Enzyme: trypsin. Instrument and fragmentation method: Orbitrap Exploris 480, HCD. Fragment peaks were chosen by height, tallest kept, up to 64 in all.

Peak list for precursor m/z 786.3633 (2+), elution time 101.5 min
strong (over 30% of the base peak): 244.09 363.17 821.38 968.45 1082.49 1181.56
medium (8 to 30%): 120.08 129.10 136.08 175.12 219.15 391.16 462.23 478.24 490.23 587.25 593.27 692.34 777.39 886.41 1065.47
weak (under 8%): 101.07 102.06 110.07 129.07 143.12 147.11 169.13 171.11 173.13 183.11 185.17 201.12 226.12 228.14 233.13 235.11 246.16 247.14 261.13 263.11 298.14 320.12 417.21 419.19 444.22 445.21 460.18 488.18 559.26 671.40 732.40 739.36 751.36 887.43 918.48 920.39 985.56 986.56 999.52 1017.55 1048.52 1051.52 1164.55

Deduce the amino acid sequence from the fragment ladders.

Precursor m/z 786.3633, charge 2+, neutral mass 1570.712 Da.

The y series goes from the C-terminus, and its starting value is water plus a proton (19.018):
y1 175.12: +156.10 = R
y2 246.16: +71.04 = A
y4 478.24: +232.08 = a gap consistent with M + T
y5 593.27: +115.03 = D
y6 692.34: +99.07 = V
y7 821.38: +129.04 = E
y8 968.45: +147.07 = F
y9 1082.49: +114.04 = N
y10 1181.56: +99.07 = V
From the final y ion to the whole peptide (MH+): 390.16 = unidentified residues

Start at 1.007 (a proton) and follow the b series from the N-terminus:
b ion 129.07: +128.06 = a gap consistent with Q, or A + G
b ion 244.09: +115.02 = D
b ion 391.16: +147.07 = F
b ion 490.23: +99.07 = V

That gives [128.06]DFVNFEVD[232.08]AR; these steps do not settle the rest.

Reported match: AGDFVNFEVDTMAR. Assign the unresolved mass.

128.06 = AG (calculated 128.059)
232.08 = TM (calculated 232.088)
Whole peptide: calculated 1570.709 Da, measured 1570.712.

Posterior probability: 99%
Fragment ions:
a2 101.07
E immonium 102.06
F immonium 120.08
b2 129.07
y1 175.12
FV-CO internal 219.15
b3 244.09
y2 246.16
FV internal 247.14
GDF internal 320.12
a4 363.17
b4 391.16
GDFV internal 419.19
a5 462.23
y4 478.24
b5 490.23
b6-NH3 587.25
y5 593.27
y6 692.34
y7 821.38
y8 968.45
y9-NH3 1065.47
y9 1082.49
y10 1181.56